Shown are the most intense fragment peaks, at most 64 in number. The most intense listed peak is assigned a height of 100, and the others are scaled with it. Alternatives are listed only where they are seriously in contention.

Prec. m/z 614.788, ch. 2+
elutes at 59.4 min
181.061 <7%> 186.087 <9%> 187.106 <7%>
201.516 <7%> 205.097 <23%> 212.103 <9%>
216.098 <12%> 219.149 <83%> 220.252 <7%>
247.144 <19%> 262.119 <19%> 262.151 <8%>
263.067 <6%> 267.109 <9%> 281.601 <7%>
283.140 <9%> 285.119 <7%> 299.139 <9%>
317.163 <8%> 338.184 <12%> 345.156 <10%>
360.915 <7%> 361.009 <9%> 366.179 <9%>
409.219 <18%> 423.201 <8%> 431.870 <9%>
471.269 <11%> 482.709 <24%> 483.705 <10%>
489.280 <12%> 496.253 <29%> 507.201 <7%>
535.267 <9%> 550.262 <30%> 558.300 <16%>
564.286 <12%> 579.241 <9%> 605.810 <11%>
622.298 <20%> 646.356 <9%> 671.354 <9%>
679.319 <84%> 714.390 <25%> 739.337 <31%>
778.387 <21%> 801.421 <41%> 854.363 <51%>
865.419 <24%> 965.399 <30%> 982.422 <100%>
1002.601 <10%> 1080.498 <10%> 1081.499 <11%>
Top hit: FVQDNESFSR
Confidence in the match: 90%
Calculated mass: 1227.5520 Da
Cleavages seen: 7 of 9
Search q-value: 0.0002
Stretches of unproven order: N5-E6, S9-R10
Peaks accounted for: y2 262.15, y3 409.22, y4 496.25, y6 739.34, y7 854.36, y8 982.42, y9 1081.50, b2 247.14, y8-NH3 965.40, y8-H2O++ 482.71, a2 219.15
Apparently also in the isolation window: FGGTSVGSAAAM(ox)R [z=2] - b2 205.10, b3 262.12, y5 535.27, y6 622.30, y7 679.32, y8 778.39, y9 865.42

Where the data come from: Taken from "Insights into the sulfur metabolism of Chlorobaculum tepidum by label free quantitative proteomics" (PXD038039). The sample was sourced from Chlorobaculum tepidum TLS. The sample: material: whole cell lysate; time: 40 hours post incubation. The sample was digested using trypsin. Which fragmentation method? HCD.